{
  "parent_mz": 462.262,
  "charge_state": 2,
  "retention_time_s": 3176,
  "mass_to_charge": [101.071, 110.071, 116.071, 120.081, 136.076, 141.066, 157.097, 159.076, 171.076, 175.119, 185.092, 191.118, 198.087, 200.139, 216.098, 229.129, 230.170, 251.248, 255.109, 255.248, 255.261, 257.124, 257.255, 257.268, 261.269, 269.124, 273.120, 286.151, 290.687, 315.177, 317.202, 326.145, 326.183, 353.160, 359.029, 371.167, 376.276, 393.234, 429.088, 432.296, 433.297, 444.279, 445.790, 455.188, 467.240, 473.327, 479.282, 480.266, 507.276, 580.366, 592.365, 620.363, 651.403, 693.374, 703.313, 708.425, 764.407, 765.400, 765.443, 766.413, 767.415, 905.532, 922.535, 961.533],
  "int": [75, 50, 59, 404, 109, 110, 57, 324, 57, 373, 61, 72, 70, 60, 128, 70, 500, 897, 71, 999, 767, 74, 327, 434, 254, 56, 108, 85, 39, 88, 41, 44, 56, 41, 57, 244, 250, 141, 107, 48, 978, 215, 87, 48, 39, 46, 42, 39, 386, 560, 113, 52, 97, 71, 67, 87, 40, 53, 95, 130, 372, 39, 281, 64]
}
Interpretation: SAGGAFGK(+229.16) (very strong, 99%)
Mods: a TMT 6/10/11-plex tag on K8 | Calculated monoisotopic mass: 922.5075 Da | Intensity explained: 33% | Bond coverage: 6 of 7 | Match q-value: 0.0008 | Taxon: Cyprinodon variegatus | Precursor neutral mass: 922.509 Da | Residues the ladder does not order: S1-A2
Peaks accounted for:
376.276	y1
433.297	y2
580.366	y3
651.403	y4
708.425	y5
765.443	y6
159.076	b2
216.098	b3
273.120	b4
141.066	b2-18
198.087	b3-18
255.109	b4-18
326.145	b5-18
257.124	internal AGGA
120.081	imm. F
230.170	whole tag

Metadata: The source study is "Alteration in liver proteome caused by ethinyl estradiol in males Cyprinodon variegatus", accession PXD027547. In terms of species, the sample is from Cyprinodon variegatus. Sample details: run type: fraction series; material: liver; sex: male; TMT mix: 5 ethinyl estradiol 100 ng/L pools and 5 solvent control (DMSO) pools; time: 7 days exposure. The protein sample was treated with trypsin for digestion. The spectra were recorded on LTQ Orbitrap Elite.